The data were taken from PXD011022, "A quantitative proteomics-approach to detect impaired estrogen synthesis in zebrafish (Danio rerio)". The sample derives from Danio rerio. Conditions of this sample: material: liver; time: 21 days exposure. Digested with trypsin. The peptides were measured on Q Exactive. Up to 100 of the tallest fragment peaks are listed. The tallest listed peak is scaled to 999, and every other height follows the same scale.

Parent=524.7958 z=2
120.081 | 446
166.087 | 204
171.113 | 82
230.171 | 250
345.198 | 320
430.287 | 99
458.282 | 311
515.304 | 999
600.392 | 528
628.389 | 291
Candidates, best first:
1) [TMT6plex]-VEGGTPLF [35%]
Annotated peaks: 120.081: F immonium, 166.087: y(1), 230.171: whole tag, 430.287: a(2), 458.282: b(2), 515.304: b(3)